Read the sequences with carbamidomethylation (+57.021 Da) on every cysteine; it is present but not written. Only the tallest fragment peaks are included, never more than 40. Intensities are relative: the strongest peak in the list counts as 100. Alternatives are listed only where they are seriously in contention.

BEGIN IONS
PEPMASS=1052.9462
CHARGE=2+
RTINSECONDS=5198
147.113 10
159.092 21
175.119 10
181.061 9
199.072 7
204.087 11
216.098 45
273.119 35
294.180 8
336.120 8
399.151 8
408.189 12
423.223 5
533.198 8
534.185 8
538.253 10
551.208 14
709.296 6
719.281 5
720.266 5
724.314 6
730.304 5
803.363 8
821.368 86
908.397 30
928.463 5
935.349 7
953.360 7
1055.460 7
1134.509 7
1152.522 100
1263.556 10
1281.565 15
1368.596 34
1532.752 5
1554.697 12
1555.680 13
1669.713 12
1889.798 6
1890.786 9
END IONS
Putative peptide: SQGYDWSEPFSPGEDEFK
Confidence: confident, 99%
Could also be: nothing close
Molecular formula: C95H125N21O34
Organism: Homo sapiens
Residues whose order the peaks leave open: S1-Q2, G13-E14
Peaks accounted for: y1 = 147.11 | imm. W = 159.09 | b2-NH3 = 199.07 | b2 = 216.10 | b3 = 273.12 | y2 = 294.18 | internal GYD = 336.12 | internal PGED = 399.15 | y3 = 423.22 | b5-H2O = 533.20 | b5-NH3 = 534.19 | y4 = 538.25 | b5 = 551.21 | b6-H2O = 719.28 | b6-NH3 = 720.27 | y6 = 724.31 | y7-H2O = 803.36 | y7 = 821.37 | y8 = 908.40 | b8-H2O = 935.35 | b8 = 953.36 | y9 = 1055.46 | y10-H2O = 1134.51 | y10 = 1152.52 | y11-H2O = 1263.56 | y11 = 1281.57 | y12 = 1368.60 | y13 = 1554.70 | y14 = 1669.71 | y16 = 1889.80 | y16 isotope = 1890.79

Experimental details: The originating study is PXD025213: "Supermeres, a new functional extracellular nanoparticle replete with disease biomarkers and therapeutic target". Sample organism: Homo sapiens. enzyme=trypsin. Recorded with HCD fragmentation (instrument: Q Exactive Plus).